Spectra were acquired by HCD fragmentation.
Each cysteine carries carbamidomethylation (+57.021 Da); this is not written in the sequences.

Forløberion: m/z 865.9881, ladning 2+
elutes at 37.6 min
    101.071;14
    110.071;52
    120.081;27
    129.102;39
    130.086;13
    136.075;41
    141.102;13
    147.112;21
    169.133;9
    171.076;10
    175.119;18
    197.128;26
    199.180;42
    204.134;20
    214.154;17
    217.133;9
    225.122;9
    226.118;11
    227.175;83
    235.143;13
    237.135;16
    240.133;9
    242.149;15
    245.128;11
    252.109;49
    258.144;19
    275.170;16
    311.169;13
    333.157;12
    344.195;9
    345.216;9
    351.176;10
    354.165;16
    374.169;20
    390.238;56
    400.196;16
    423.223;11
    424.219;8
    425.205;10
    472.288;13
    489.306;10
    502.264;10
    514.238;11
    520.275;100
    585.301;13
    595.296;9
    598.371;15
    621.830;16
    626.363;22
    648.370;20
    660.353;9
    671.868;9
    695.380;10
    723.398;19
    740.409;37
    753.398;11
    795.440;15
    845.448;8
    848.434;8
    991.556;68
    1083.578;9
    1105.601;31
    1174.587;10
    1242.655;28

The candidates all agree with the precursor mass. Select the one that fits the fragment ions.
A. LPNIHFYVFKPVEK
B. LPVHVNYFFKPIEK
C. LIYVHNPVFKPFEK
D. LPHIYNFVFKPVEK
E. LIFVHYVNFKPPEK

Best fit: C
The b and y ions that match come to 1 for A, 2 for B, 14 for C, 1 for D and 2 for E.

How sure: very likely
What each peak is: 110.071: Imm-H | 120.081: Imm-F | 129.102: y1-H2O | 130.086: y1-NH3 | 136.075: Imm-Y | 147.112: y1 | 169.133: int. PV-CO | 197.128: int. PV | 199.180: a2 | 217.133: int. PF-CO | 227.175: b2 | 237.135: int. VH | 245.128: int. PF | 252.109: int. HN | 258.144: y2-H2O | 311.169: int. NPV | 344.195: int. PVF | 351.176: int. VHN | 374.169: int. PFE | 390.238: b3 | 400.196: int. YVH | 423.223: y3 | 472.288: int. PVFK | 489.306: b4 | 502.264: y4-H2O | 514.238: int. YVHN | 520.275: y4 | 598.371: a5 | 621.830: y10 2+ | 626.363: b5 | 648.370: y5 | 740.409: b6 | 795.440: y6 | 991.556: y8 | 1105.601: y9 | 1242.655: y10